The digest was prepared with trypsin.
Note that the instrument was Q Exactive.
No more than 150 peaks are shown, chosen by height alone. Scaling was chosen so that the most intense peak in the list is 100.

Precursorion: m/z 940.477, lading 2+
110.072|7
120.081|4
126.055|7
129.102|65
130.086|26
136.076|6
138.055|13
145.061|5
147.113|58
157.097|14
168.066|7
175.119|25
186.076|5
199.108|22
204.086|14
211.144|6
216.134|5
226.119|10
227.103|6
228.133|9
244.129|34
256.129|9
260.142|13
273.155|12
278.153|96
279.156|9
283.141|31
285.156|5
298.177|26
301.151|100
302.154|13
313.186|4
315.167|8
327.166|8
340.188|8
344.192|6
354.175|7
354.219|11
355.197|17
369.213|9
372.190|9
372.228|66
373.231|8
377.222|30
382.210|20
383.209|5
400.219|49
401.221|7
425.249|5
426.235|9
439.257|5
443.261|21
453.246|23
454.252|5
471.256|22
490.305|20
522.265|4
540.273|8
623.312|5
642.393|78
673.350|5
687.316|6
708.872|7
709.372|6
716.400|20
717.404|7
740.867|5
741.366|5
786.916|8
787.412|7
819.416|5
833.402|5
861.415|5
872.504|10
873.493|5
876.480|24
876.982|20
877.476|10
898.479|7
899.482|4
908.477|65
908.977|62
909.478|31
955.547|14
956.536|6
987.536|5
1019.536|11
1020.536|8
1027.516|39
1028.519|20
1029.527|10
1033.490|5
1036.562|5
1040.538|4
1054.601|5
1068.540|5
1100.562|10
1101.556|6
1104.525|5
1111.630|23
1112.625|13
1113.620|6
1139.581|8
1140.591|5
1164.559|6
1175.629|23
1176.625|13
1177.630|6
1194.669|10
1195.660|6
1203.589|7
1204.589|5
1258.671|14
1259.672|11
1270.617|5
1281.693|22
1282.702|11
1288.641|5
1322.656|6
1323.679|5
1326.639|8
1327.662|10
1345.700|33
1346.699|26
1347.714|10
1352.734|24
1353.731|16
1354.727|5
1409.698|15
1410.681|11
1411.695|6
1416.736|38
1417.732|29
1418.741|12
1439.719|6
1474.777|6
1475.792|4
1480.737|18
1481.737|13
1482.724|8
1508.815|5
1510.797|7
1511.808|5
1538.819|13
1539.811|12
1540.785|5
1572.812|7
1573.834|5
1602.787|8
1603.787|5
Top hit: SGVGVASM(+15.99)GVM(+15.99)RPELVMK, probability 0.99
Modified residues: oxidation on M8 and oxidation on M11
Monoisotopic mass: 1878.9366 Da
Backbone bonds with an ion: 14 of 17
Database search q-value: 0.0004
Measured neutral mass: 1878.939 Da
Order taken from the database: S1-G2, G9-V10, P13-E14
Fragment assignments:
mz,ion
147.113,y1
278.153,y2
377.222,y3
490.305,y4
716.400,y6
872.504,y7
1019.536,y8
1175.629,y10
1322.656,y11
1409.698,y12
1480.737,y13
740.867,y13^2+
145.061,b2
244.129,b3
301.151,b4
400.219,b5
471.256,b6
861.415,b10
1164.559,b12
1602.787,b16
129.102,y1-H2O
130.086,y1-NH3
260.142,y2-H2O
1111.630,y10-CH4SO
1258.671,y11-CH4SO
1345.700,y12-CH4SO
1416.736,y13-CH4SO
708.872,y13-CH4SO^2+
226.119,b3-H2O
283.141,b4-H2O
382.210,b5-H2O
453.246,b6-H2O
540.273,b7-H2O
687.316,b8-H2O
1326.639,b14-CH4SO
216.134,a3
273.155,a4
443.261,a6
908.477,prec-CH4SO^2+
228.133,internal-GVA
313.186,internal-GVGV
315.167,internal-GVAS
340.188,internal-PEL
439.257,internal-PELV
279.156,y2 iso1
302.154,b4 iso1
401.221,b5 iso1
454.252,b6-H2O iso1
709.372,y13-CH4SO^2+ iso1
717.404,y6 iso1
741.366,y13^2+ iso1
908.977,prec-CH4SO^2+ iso1
909.478,prec-CH4SO^2+ iso2
1020.536,y8 iso1
1112.625,y10-CH4SO iso1
1113.620,y10-CH4SO iso2
1176.625,y10 iso1
1177.630,y10 iso2
1259.672,y11-CH4SO iso1
1346.699,y12-CH4SO iso1
1417.732,y13-CH4SO iso1
1418.741,y13-CH4SO iso2
1481.737,y13 iso1
1603.787,b16 iso1